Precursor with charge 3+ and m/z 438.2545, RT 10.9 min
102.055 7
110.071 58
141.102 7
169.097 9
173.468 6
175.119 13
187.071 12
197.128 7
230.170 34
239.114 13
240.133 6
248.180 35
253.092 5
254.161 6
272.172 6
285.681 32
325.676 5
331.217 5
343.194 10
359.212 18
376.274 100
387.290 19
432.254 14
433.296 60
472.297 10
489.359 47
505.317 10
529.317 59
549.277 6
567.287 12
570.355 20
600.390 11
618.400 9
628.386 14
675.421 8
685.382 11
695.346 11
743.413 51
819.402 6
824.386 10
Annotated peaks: 102.055 (imm E), 110.071 (imm H), 187.071 (int GE), 230.170 (intact tag), 239.114 (b2), 376.274 (y1), 489.359 (y2), 549.277 (b6-H2O), 567.287 (b6), 600.390 (y3-H2O), 618.400 (y3), 675.421 (y4), 695.346 (b8), 824.386 (b9)
Leading candidate: THTGLGAGEIK(tmt) [0.90]
PTMs: a TMT 6/10/11-plex tag on K11
Elemental formula: C54[13C]4H98N15[15N]O18
Calculated monoisotopic mass: 1311.7350 Da
Error: +5.1 ppm
Explained intensity: 43%
Bonds covered: 6 of 10
Precursor neutral mass: 1311.742 Da
Order not shown by the fragments: T1-H2, T3-G6

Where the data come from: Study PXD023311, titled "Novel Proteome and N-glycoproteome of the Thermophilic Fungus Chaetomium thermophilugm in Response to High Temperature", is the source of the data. Origin (species): Thermochaetoides thermophila. Experimental condition: strain: CGMCC 3.17990; material: mycelium; medium: CCM medium; time: 3 days growth; temperature: 30, 50 and 55 °C mixed in one TMT set; fraction: 9. Proteins were cut into peptides with trypsin. Spectra were acquired by HCD fragmentation; the instrument was Q Exactive Plus.